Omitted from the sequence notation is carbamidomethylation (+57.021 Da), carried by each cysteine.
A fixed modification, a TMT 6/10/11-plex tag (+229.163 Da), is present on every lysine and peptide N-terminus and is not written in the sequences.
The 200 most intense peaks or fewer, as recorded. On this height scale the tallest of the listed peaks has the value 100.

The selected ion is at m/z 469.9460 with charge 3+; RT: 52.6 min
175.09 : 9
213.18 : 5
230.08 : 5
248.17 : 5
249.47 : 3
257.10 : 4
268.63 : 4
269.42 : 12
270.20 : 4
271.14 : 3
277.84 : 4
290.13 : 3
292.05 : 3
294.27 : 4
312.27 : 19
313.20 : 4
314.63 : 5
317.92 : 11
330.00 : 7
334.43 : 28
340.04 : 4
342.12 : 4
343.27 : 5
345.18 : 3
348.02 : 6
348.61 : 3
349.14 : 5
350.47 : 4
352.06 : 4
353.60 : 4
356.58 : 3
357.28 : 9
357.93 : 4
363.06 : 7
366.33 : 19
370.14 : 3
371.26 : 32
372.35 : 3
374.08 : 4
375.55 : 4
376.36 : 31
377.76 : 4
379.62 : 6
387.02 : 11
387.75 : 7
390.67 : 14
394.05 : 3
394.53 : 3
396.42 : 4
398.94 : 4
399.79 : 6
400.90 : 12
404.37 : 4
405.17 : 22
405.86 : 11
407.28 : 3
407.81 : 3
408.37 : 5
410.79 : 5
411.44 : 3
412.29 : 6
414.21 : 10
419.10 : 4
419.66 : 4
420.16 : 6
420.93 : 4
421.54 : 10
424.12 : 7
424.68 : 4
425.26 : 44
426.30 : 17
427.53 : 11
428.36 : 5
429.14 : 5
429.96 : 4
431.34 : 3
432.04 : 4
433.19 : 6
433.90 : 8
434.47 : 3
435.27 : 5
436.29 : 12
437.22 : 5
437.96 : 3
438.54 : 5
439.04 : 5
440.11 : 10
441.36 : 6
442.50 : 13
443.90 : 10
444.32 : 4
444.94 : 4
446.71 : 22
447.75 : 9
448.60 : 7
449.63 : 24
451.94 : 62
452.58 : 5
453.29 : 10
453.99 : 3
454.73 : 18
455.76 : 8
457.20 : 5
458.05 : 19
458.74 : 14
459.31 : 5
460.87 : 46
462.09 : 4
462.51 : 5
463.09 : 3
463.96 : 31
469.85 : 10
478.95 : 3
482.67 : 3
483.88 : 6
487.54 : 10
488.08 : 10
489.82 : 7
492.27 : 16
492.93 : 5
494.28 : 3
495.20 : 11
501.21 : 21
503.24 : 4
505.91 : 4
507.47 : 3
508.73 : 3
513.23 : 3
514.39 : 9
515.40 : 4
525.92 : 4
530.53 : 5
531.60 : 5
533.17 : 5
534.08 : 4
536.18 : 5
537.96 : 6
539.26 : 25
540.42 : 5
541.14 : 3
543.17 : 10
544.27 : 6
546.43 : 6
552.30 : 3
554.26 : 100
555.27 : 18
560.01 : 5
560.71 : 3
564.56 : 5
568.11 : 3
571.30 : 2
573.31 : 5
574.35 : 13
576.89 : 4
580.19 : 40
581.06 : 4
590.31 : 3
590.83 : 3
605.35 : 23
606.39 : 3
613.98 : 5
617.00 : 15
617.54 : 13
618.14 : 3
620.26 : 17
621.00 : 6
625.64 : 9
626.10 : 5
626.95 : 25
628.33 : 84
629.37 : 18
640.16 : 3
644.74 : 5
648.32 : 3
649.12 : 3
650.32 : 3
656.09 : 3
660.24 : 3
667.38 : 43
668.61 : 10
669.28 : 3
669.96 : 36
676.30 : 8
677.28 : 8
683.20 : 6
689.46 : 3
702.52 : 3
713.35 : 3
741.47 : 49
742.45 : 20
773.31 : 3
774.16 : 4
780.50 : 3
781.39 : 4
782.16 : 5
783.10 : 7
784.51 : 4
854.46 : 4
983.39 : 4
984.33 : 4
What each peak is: 175.09 = y1+, 425.26 = y3+, 554.26 = y4+, 667.38 = y5+, 334.43 = y5++, 780.50 = y6+, 390.67 = y6++, 343.27 = b1+, 514.39 = b4+, 628.33 = b5+, 741.47 = b6+, 371.26 = b6++, 492.27 = b8++, 617.54 = b10++, 463.96 = p-H2O+++, 426.30 = y3+ 13C, 515.40 = b4+ 13C, 555.27 = y4+ 13C, 629.37 = b5+ 13C, 742.45 = b6+ 13C
Sequence: LGGGNLLELHR
Conf.: 99%
Runners-up: none in contention
Protein's organism: Mus musculus | Neutral mass: 1406.816 Da | Residues the ladder does not order: L9-H10

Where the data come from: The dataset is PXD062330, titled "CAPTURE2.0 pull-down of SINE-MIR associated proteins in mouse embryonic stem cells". Organism of origin: Mus musculus. Recorded for this sample: strain: embryonic stem cells; material: cells; extract: CAPTURE2.0 biotin pull-down (biotinylated dCas9 with MIR-targeting sgRNAs). The digesting enzyme was trypsin. Data were collected with CID fragmentation on Orbitrap Eclipse. Fragment masses are of low resolution, good to about 0.5 m/z.